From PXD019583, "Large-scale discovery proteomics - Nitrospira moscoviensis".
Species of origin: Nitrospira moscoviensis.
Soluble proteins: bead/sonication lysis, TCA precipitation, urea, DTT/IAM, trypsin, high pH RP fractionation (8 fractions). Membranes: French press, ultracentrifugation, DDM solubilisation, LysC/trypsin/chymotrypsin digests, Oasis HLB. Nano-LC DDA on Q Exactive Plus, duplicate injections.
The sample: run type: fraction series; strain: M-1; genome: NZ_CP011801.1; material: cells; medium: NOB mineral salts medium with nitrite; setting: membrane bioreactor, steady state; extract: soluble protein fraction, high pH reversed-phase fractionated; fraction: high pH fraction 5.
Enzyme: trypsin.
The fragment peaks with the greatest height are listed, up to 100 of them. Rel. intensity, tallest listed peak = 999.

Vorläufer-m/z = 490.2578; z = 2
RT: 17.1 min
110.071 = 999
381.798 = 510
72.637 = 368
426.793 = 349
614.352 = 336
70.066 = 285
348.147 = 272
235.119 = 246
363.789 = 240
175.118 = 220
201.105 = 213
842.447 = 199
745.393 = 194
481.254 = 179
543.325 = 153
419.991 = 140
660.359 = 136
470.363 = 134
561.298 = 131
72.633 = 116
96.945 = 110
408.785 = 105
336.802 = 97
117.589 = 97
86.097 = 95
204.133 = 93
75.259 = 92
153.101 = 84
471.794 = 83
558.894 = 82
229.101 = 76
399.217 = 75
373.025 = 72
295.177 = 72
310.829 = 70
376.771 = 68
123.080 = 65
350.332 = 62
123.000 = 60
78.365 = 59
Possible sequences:
#1 HPMAPALSR [0.99]
Modified residues: none | Chemical formula: C42H70N14O11S | Monoisotopic mass: 978.5069 Da | Bond coverage: 5 of 8 | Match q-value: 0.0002 | Organism: Nitrospira moscoviensis | Neutral mass: 978.501 Da
Peak labels:
175.118,y(1)
543.325,y(5)
614.352,y(6)
745.393,y(7)
842.447,y(8)
235.119,b(2)
348.147,b(3)-H2O
481.254,precursor-H2O 2+
201.105,internal-PM-CO
229.101,internal-PM
70.066,imm P
86.097,imm L/I
110.071,imm H